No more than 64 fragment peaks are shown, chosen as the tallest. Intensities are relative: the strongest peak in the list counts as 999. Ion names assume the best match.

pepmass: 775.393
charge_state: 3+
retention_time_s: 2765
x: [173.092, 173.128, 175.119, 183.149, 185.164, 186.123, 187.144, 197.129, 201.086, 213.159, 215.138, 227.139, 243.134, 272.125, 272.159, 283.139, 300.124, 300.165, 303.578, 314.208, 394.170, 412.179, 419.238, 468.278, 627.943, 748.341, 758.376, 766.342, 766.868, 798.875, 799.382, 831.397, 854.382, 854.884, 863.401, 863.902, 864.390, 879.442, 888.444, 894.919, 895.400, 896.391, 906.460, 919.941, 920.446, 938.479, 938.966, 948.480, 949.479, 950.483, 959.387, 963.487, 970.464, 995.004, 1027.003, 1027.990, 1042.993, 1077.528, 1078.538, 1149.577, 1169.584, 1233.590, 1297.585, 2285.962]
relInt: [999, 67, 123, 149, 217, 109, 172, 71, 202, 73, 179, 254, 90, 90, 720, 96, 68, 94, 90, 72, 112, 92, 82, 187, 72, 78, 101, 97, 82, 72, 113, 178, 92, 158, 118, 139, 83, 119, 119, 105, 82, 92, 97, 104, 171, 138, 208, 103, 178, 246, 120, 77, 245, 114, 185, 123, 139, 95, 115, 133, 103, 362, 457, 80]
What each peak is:
959.387  y7
1297.585  y10
798.875  y13++
863.401  y14++
919.941  y15++
970.464  y16++
1027.003  y17++
173.092  b2
272.159  b3
1233.590  y10-CH4SO
831.397  y14-CH4SO++
854.382  y14-H2O++
854.884  y14-NH3++
995.004  y17-CH4SO++
468.278  b5-H2O
300.165  internal-NGK
314.208  internal-VIT
799.382  y13++ M+1
863.902  y14++ M+1
920.446  y15++ M+1
Candidates:
- TAVITIENGKPIQFNEQM(+15.99)M(+15.99)K	fairly confident, 90%
Modified residues: oxidation on M18 and oxidation on M19 | Elemental formula: C100H166N26O33S2 | Bond coverage: 8 of 19 | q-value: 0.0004 | Source protein: Kynurenine/alpha-aminoadipate aminotransferase, mitochondrial (AADAT, Q5E9N4)

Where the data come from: Sample species: Bos taurus. Sample conditions: strain: German Holstein; material: kidney cortex and medulla; medium: total mixed ration, 15% crude protein. Digestion of the proteins employed trypsin. Acquired on Q Exactive HF.